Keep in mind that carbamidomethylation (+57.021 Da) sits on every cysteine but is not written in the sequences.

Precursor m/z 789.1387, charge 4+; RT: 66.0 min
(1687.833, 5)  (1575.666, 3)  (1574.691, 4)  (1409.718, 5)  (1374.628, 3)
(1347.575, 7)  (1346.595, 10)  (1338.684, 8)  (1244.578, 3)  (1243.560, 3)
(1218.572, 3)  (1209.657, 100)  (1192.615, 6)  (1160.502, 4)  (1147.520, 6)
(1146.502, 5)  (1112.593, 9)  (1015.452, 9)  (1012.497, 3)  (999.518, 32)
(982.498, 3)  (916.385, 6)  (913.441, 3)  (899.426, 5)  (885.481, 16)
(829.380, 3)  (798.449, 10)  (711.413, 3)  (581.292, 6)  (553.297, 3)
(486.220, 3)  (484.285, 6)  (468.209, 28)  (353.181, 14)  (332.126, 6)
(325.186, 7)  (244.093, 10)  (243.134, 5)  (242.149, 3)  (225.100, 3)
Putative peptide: ELQDIWNDREASGVMAEPLNSSNLSHLK [high]
Precursor error: +1.9 ppm; Share of listed intensity explained: 77%; Backbone bonds with an ion: 12 of 27; Protein match: Ubiquitin-conjugating enzyme E2 1 (SMACR_03927, A0A8S9A346); Residues: 12-39; Taxon: Sordaria macrospora; Measured neutral mass: 3152.526 Da; Order not shown by the fragments: E1-L2, Q3-D4, I5-N7, D8-M15, N23-L24, S25-K28
Assignments:
* 242.15 = int(LQ)
* 243.13 = b2
* 244.09 = int(QD)
* 325.19 = int(PLN)
* 332.13 = int(MAE)
* 353.18 = b3-H2O
* 468.21 = b4-H2O
* 484.29 = y4
* 486.22 = b4
* 581.29 = b5-H2O
* 711.41 = y6
* 798.45 = y7
* 885.48 = y8
* 899.43 = b7
* 982.50 = y9-NH3
* 999.52 = y9
* 1112.59 = y10
* 1192.62 = y11-NH3
* 1209.66 = y11
* 1338.68 = y12
* 1409.72 = y13

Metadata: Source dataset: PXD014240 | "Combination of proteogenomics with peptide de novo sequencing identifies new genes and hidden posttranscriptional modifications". Organism of origin: Sordaria macrospora. The proteins had been digested by trypsin.